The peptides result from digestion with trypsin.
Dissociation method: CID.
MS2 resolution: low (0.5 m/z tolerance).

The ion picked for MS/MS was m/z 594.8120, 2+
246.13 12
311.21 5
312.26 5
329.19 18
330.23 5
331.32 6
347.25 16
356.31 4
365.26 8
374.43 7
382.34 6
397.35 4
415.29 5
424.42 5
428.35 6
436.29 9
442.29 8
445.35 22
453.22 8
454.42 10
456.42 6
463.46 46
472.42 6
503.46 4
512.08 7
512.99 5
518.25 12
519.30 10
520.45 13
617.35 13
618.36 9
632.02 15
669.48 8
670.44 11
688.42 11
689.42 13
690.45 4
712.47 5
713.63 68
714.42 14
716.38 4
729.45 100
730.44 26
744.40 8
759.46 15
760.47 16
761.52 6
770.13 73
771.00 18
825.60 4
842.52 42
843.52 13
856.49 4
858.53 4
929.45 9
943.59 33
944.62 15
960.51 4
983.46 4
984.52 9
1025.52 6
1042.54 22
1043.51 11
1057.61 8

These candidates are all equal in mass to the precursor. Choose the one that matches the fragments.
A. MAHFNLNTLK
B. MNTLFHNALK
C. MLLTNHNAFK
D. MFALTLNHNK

Candidate B.

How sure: near certain, 99%
Annotated peaks: 246.13 (b2); 329.19 (b3-H2O); 331.32 (y3); 347.25 (b3); 365.26 (y6^2+); 428.35 (y4-NH3); 442.29 (b4-H2O); 445.35 (y4); 463.46 (y8-H2O^2+); 472.42 (y8^2+); 520.45 (y9-H2O^2+); 712.47 (y6-NH3); 716.38 (a6); 729.45 (y6); 730.44 (y6 iso1); 744.40 (b6); 825.60 (y7-NH3); 842.52 (y7); 843.52 (y7 iso1); 858.53 (b7); 929.45 (b8); 943.59 (y8); 944.62 (y8 iso1); 1025.52 (b9-NH3); 1042.54 (b9); 1043.51 (b9 iso1); 1057.61 (y9)